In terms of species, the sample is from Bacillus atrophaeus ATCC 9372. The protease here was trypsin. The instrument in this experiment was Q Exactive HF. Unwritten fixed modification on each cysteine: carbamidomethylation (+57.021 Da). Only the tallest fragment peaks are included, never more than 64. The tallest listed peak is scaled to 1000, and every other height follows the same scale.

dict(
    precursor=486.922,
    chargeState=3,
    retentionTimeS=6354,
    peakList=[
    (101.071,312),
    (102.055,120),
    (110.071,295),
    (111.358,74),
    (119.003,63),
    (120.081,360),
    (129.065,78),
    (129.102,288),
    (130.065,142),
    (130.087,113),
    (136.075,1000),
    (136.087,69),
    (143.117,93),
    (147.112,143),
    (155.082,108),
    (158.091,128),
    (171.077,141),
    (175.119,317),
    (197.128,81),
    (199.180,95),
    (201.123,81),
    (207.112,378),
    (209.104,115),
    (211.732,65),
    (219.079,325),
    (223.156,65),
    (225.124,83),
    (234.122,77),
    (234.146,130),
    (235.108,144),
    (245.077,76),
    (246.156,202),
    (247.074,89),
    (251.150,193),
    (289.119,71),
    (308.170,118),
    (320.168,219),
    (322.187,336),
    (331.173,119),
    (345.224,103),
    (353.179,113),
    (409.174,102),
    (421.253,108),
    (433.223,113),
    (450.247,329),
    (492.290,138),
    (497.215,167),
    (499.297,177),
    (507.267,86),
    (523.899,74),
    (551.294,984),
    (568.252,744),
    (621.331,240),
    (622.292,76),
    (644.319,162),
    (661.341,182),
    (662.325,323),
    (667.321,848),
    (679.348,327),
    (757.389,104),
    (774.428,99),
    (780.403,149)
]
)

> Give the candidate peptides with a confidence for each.
DMLHAVLQTQFR (confident, 99%)

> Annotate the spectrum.
immonium Q	101.07
immonium H	110.07
immonium F	120.08
y1-NH3	158.09
y1	175.12
int. HA	209.10
a2	219.08
int. LH-CO	223.16
b2	247.07
int. LH	251.15
int. HAV	308.17
y2	322.19
y5-H2O^2+	331.17
int. LHAV	421.25
y3-NH3	433.22
y3	450.25
b4	497.22
y4	551.29
b5	568.25
y5-H2O	661.34
y5-NH3	662.33
b6	667.32
y5	679.35
y6-H2O	774.43
b7	780.40

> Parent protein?
UDP-N-acetylmuramoyl-tripeptide--D-alanyl-D-alanine ligase (murF, A0ABM5M5L4), residues 122 to 133.

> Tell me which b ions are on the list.
b2, b4, b5, b6 and b7.

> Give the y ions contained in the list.
y1, y2, y3, y4 and y5.